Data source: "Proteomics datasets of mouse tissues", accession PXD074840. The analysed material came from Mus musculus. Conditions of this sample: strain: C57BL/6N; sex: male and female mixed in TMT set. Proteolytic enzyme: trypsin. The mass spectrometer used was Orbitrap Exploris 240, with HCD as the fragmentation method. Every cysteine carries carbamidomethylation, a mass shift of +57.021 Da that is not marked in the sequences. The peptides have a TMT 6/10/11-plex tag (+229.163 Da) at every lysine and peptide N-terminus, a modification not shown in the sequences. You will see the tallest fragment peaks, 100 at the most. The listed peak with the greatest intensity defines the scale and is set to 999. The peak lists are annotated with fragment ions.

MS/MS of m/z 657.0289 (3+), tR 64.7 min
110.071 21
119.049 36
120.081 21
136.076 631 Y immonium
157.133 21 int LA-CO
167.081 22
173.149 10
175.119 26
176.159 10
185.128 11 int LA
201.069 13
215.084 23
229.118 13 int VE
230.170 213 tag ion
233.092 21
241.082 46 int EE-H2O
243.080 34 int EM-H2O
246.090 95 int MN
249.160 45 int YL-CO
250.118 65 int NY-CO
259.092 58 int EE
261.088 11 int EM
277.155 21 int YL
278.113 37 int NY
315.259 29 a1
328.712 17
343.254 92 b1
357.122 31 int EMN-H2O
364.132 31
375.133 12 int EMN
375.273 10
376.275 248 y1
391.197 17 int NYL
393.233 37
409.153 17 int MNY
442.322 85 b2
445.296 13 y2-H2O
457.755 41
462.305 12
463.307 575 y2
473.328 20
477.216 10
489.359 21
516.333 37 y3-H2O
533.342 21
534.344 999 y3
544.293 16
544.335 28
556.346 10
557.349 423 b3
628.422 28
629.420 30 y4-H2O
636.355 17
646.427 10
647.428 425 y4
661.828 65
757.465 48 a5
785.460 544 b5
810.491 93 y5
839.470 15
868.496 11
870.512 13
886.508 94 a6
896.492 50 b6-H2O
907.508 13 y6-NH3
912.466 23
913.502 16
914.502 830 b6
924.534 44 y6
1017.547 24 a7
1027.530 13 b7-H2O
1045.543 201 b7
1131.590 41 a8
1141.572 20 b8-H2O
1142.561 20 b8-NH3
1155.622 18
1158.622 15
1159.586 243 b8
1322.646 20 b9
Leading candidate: LVDVEEMNYLASK, probability 99%
PTMs: only the fixed ones; Monoisotopic mass: 1968.0644 Da; Mass error: +0.3 ppm; Matched intensity: 90%; From protein: Long-chain-fatty-acid--CoA ligase 1 (Acsl1, P41216); Residues: 492-504; Neutral mass: 1968.065 Da; Residues whose order the peaks leave open: V4-E5